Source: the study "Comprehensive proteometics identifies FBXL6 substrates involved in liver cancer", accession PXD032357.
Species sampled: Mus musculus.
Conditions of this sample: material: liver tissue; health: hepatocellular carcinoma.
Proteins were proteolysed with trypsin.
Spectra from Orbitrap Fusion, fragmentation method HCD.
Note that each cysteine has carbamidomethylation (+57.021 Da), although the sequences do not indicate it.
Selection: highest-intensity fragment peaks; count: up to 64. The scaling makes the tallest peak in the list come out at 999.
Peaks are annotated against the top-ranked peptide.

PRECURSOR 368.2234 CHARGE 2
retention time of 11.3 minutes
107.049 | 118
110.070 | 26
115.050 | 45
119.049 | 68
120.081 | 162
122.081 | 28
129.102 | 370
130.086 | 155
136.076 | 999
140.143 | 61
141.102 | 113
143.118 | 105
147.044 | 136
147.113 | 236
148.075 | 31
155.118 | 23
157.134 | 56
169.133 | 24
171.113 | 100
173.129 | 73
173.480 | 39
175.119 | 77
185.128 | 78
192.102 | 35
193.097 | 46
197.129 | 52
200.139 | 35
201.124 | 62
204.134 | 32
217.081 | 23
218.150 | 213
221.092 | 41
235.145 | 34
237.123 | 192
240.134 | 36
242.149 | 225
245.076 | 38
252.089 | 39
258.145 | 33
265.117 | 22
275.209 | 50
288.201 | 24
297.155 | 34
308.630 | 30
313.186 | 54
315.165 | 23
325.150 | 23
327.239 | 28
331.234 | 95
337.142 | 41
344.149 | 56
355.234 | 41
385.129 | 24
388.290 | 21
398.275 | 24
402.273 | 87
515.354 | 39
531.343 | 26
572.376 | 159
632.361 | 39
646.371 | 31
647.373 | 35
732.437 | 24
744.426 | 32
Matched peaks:
147.11  y1+ +K
218.15  y2+ +A
331.23  y3+ +L
402.27  y4+ +A
515.35  y5+ +L
572.38  y6+ +G
221.09  b2+ +YG
129.10  y1-H2O+
130.09  y1-NH3+
200.14  y2-H2O+
201.12  y2-NH3+
193.10  a2+
143.12  int. GL-CO
157.13  int. LA-CO
171.11  int. GL
185.13  int. LA
242.15  int. GLA
355.23  int. GLAL
136.08  imm. Y
Top hit: YGLALAK
Confidence: secure, 99%
Modified residues: none
Share of listed intensity explained: 59%
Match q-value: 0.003
Neutral mass: 734.432 Da
Peptide ends: one end was not made by the enzyme